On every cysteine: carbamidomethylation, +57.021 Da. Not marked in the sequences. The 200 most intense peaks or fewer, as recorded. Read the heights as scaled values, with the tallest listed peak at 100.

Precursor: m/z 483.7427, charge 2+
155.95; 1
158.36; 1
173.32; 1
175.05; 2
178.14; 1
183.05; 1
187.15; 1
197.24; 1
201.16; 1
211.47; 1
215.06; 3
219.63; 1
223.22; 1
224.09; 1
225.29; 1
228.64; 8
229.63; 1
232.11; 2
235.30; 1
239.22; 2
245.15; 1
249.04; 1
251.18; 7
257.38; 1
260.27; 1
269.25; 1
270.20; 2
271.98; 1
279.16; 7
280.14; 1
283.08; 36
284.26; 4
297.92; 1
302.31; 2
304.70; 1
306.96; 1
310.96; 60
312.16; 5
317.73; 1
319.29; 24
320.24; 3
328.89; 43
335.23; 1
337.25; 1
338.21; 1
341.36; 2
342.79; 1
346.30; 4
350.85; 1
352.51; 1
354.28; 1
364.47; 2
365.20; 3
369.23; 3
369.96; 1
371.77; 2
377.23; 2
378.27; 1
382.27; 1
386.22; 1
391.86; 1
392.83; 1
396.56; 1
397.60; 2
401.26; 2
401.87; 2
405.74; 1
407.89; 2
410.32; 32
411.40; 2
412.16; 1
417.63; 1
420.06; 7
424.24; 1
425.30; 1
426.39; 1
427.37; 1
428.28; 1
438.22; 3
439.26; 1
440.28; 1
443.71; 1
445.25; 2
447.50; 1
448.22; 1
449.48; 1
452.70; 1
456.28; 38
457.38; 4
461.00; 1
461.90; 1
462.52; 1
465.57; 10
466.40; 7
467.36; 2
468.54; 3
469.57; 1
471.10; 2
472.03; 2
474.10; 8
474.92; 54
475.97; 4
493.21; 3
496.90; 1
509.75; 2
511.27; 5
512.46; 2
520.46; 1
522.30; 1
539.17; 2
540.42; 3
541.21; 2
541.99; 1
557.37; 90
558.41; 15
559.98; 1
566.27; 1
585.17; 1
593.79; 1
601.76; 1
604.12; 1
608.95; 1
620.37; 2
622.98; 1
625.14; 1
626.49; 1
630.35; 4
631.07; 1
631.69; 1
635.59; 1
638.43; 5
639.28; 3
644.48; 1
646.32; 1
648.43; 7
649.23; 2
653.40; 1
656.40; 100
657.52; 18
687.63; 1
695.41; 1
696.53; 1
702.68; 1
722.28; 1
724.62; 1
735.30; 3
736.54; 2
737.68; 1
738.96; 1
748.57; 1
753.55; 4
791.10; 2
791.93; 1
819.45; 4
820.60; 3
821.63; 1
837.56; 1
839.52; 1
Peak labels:
228.64  y4^2
232.11  y2
279.16  y5^2
283.08  a2
319.29  y3
328.89  y6^2
410.32  b3 or y7^2
438.22  y4-18
456.28  y4
457.38  y4 isotope
474.92  parent-18^2
493.21  b4-18
511.27  b4
512.46  b4 isotope
557.37  y5
558.41  y5 isotope
620.37  a5
630.35  b5-18
638.43  y6-18
648.43  b5
656.40  y6
657.52  y6 isotope
735.30  b6
819.45  y7
Shortlist:
1. FYVTHSGR [very strong, 99%]
Modified residues: none
Formula: C44H63N13O12
Theoretical neutral mass: 965.4719 Da
Precursor error: -1.1 ppm
Share of listed intensity explained: 66%
Bonds covered: 6 of 7
Precursor neutral mass: 965.471 Da
Order taken from the database: G7-R8

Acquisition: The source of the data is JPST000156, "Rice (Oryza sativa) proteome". Organism of origin: Oryza sativa. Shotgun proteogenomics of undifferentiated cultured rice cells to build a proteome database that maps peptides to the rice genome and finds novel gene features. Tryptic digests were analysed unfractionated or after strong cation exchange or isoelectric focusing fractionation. The sample: material: undifferentiated cultured cells; extract: tryptic digest. Peptides were produced with trypsin as the protease. Which instrument? LTQ Orbitrap. Fragment masses are of low resolution, good to about 0.5 m/z.